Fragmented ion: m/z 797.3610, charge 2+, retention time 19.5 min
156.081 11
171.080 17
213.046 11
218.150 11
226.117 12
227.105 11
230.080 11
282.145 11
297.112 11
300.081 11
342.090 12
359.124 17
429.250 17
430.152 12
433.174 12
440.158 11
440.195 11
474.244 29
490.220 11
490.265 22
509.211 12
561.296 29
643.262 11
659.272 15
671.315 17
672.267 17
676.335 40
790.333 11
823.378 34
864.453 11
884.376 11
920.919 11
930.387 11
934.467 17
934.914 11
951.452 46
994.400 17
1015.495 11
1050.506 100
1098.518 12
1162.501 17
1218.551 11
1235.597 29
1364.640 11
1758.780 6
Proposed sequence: NDEGQVQFDASGQAK
ID confidence: 0.99
Mods: none | Chemical formula: C65H100N20O27 | Error: +0.5 ppm | Intensity explained: 44% | Backbone bonds with an ion: 8 of 14 | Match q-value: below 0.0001 | Residues whose order the peaks leave open: N1-D2, G4-Q5, Q7-F8, S11-Q13, A14-K15
Peaks accounted for: 218.15 is y2 | 490.27 is y5 | 561.30 is y6 | 676.34 is y7 | 951.45 is y9 | 1050.51 is y10 | 1235.60 is y12 | 1364.64 is y13 | 230.08 is b2 | 359.12 is b3 | 643.26 is b6 | 1218.55 is y12-17 | 342.09 is b3-17

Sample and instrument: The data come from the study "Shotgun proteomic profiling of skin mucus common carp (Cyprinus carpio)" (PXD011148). The sample derives from Cyprinus carpio. Sample details: material: skin mucus; treatment: non-exposed control; group: non-exposed control. For digestion, trypsin was used. What were the spectra measured on? TripleTOF 5600.